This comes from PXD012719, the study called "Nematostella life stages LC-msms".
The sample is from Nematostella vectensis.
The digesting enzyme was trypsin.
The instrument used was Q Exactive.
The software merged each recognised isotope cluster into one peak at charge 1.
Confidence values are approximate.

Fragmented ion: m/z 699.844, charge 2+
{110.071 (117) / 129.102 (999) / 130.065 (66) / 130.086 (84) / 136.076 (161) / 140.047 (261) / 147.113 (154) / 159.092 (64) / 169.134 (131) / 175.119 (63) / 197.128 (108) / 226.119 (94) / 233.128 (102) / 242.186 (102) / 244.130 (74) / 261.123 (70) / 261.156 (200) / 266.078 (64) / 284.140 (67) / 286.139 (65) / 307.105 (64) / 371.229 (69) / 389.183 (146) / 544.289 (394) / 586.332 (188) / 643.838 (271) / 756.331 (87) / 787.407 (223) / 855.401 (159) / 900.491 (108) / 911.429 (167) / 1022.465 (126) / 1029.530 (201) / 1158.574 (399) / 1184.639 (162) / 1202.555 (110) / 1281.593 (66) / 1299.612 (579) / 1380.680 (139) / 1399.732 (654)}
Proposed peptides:
#1 VPYQHTEPWNK [0.99]
PTMs: none | Explained intensity: 53% | Bond coverage: 6 of 10 | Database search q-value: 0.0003 | Neutral mass: 1397.673 Da | Stretches of unproven order: Y3-Q4, H5-E7, P8-W9
Identified fragments: imm(H) at 110.071 | y1-H2O at 129.102 | y1-NH3 at 130.086 | imm(Y) at 136.076 | y1 at 147.113 | imm(W) at 159.092 | a2 at 169.134 | b2 at 197.128 | y2-NH3 at 244.130 | y2 at 261.156 | int. PYQ at 389.183 | y4 at 544.289 | int. PYQHTE at 756.331 | b7 at 855.401 | y7 at 911.429 | y8-NH3 at 1022.465 | y9 at 1202.555 | y10-H2O at 1281.593 | y10 at 1299.612